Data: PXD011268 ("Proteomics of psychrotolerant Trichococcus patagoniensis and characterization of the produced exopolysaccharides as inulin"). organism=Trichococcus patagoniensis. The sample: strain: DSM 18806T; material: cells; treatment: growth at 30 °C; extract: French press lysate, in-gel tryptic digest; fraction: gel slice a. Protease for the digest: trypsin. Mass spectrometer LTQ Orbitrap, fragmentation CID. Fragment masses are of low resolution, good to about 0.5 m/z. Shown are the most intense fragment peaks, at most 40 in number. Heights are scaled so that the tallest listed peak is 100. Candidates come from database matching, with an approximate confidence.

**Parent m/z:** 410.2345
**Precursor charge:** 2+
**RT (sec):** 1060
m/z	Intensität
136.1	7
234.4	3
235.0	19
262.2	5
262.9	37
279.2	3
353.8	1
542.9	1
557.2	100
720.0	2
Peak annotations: {"y5": 557.2, "y5++": 279.2, "b2": 262.9, "a2": 235.0, "immonium Y": 136.1}
Peptide call: VYPEIAK
Estimated confidence: 90%
Not ruled out: none
Mods: none | Explained intensity: 93% | Bond coverage: 1 of 6 | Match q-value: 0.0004 | Protein: Glutamate synthase (NADH) large subunit (C8U37_10539, A0A2T5IMV9) | Location: 977-983 | Neutral mass: 818.454 Da